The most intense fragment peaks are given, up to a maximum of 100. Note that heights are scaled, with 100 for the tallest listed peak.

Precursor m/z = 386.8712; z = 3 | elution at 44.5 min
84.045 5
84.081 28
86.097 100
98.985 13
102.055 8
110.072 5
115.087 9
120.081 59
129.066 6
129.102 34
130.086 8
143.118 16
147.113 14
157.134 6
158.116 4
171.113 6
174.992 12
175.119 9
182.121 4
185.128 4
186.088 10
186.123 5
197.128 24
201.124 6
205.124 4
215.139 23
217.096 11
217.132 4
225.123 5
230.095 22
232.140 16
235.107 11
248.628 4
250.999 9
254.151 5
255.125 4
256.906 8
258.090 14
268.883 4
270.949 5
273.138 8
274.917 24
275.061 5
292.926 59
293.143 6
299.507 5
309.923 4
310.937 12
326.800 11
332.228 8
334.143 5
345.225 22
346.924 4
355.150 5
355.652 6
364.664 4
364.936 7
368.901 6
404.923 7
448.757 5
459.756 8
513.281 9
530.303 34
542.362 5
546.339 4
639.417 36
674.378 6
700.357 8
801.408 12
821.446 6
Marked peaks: y1 +K 147.113, y3 +GK 332.228, y5 +PI 542.362, y6 +P 639.417, y8++ +PC(cam) 448.757, y8+++ 299.507, y1-H2O 129.102, y1-NH3 130.086, a2 235.107, Imm-K-NH3 84.081, Imm-L/I 86.097, Imm-F 120.081
Plausible peptides:
#1 FDPC(cam)PPIGKK 0.98
Explained intensity: 35% | Cleavages seen: 5 of 9 | Order taken from the database: F1-D2, P3-C4, P6-I7, G8-K9

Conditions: The sample comes from Bacillus atrophaeus ATCC 9372. Conditions of this sample: strain: ATCC 9372; material: spores; extract: SDS-PAGE single band, trypsin digest. Digestion of the proteins employed trypsin. Instrument used: Q Exactive HF.